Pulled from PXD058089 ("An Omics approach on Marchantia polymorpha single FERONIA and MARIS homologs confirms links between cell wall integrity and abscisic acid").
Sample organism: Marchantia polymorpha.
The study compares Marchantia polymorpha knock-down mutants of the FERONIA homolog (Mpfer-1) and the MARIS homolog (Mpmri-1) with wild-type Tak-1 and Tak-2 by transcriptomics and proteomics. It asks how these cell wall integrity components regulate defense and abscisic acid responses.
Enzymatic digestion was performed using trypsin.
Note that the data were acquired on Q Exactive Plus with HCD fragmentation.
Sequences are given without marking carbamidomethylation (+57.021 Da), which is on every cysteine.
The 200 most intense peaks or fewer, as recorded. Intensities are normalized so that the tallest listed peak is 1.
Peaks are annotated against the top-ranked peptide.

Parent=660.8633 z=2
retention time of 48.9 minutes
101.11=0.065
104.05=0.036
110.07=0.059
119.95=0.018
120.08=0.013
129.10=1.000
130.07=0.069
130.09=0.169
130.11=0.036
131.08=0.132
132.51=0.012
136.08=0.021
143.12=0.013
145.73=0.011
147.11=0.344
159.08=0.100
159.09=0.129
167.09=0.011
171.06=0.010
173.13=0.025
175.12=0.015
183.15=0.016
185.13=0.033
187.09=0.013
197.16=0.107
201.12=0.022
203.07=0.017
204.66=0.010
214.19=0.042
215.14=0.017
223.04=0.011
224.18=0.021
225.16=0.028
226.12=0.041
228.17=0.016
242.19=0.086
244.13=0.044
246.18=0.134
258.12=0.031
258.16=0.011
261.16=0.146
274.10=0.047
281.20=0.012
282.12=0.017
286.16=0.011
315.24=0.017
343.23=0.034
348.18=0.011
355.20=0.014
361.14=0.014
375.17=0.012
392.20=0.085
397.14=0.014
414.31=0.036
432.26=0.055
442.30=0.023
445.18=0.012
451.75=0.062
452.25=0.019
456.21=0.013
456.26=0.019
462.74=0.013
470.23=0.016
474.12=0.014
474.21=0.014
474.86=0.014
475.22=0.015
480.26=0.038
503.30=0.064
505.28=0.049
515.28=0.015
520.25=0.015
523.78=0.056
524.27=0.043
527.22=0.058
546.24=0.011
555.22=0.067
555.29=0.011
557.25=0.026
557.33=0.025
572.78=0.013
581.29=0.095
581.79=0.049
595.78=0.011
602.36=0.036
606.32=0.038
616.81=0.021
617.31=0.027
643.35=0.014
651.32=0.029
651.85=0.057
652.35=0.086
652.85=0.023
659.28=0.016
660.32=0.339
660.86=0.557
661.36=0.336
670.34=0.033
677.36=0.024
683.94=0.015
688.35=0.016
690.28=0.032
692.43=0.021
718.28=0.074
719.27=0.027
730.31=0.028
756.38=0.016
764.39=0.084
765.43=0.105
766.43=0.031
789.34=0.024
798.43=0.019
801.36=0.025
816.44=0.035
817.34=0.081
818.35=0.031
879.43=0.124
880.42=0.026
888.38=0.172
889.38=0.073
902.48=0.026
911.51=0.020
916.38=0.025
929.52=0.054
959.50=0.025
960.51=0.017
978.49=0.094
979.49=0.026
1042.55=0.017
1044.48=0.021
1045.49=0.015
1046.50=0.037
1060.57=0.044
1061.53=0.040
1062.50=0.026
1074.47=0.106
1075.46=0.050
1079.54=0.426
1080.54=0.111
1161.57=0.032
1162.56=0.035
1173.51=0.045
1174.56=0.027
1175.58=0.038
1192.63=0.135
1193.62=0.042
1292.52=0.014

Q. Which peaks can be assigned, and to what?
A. y1 +K 147.11, y2 +N 261.16, y3 +M 392.20, y4 +L 505.28, y5 +T 606.32, y6 +A 677.36, y7 +S 764.39, y8 +D 879.43, y9 +V 978.49, y10 +T 1079.54, y11 +I 1192.63, b2 +KI 242.19, b3 +T 343.23, b4 +V 442.30, b5 +D 557.33, b8 +SAT 816.44, b9 +L 929.52, b10 +M 1060.57, y1-H2O 129.10, y1-NH3 130.09, y2-NH3 244.13, y3-NH3 375.17, y10-H2O 1061.53, y10-NH3 1062.50, y11-NH3 1175.58, b2-H2O 224.18, b2-NH3 225.16, b8-H2O 798.43, b9-H2O 911.51, b9-H2O 2+ 456.26, b10-H2O 1042.55, a1 101.11, a2 214.19, a3 315.24, a4 414.31, parent-H2O 2+ 651.85, parent-NH3 2+ 652.35, parent 2+ 660.86, M immonium 104.05, y1-H2O M+1 130.11, parent-NH3 2+ M+1 652.85, parent 2+ M+1 661.36, y9 M+1 979.49, y10 M+1 1080.54

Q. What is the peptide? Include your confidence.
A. KITVDSATLMNK (0.99)
Looks chimeric with: SADSGHYVAWVK (2+), giving b2 159.08, y2 246.18, b3 274.10, b4 361.14, y3 432.26, y4 503.30, b6 555.22, y5 602.36, b7 718.28, y6 765.43, b8 817.34, b9 888.38, y7 902.48, y10 1161.57